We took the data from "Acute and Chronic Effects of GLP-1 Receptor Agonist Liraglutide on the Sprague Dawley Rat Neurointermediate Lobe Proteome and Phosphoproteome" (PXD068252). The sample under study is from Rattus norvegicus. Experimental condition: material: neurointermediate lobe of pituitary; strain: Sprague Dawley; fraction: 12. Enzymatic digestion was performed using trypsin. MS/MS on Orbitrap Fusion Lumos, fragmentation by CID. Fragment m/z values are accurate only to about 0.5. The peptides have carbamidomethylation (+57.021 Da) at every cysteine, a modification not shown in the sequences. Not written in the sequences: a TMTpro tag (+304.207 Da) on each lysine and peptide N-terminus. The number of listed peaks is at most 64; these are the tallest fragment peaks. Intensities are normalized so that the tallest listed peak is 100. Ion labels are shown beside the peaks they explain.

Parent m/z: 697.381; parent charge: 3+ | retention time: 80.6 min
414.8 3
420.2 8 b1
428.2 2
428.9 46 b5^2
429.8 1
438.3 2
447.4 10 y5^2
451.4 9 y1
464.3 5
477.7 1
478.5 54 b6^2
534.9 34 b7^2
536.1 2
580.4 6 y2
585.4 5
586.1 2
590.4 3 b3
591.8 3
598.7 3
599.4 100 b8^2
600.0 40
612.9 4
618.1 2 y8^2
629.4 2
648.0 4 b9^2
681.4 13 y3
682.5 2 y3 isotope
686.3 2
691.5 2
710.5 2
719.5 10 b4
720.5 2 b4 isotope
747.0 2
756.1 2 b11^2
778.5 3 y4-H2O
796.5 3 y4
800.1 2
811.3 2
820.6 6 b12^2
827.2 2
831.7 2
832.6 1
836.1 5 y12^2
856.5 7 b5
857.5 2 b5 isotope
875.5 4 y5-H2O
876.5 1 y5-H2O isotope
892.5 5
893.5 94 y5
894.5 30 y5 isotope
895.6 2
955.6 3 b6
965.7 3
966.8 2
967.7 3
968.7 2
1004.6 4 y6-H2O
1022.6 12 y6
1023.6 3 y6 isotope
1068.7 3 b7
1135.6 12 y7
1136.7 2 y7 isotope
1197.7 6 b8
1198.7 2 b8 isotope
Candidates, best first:
1. DGLEHVLEPDTEK: 99%
Calculated monoisotopic mass: 2089.1188 Da | Matched intensity: 83% | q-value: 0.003 | Organism: Rattus norvegicus | Cleavage: one end was not made by the enzyme | Residues whose order the peaks leave open: G2-L3